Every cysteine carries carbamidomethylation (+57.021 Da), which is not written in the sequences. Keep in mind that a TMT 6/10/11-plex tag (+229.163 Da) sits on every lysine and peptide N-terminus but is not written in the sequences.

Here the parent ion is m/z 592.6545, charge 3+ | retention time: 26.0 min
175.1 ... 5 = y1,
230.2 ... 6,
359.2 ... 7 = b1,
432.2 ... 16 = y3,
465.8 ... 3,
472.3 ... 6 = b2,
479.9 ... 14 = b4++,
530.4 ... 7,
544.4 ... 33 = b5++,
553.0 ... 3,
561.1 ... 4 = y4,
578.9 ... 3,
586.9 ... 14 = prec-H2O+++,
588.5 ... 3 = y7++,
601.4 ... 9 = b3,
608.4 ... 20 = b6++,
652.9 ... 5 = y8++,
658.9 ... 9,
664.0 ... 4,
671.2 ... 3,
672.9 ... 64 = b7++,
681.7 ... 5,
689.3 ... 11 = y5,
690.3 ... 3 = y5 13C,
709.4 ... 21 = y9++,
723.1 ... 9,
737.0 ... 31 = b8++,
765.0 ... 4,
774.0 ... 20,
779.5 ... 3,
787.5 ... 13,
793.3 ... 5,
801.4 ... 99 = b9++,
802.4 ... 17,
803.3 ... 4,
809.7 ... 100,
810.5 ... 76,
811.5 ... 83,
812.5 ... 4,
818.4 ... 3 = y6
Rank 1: ELEKEQEQER 0.99
Modifications: only the fixed ones
Molecular formula: C69[13C]8H128N18[15N]2O27
Calculated monoisotopic mass: 1774.9467 Da
Precursor error: -2.8 ppm
Explained intensity: 49%
Bonds covered: 9 of 9
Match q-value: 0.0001
Order not shown by the fragments: none

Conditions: The sample was sourced from Homo sapiens. The sample: fraction: 5. Protease: trypsin. MS instrument: Orbitrap Fusion Lumos | fragmentation: CID. Fragment m/z values are accurate only to about 0.5.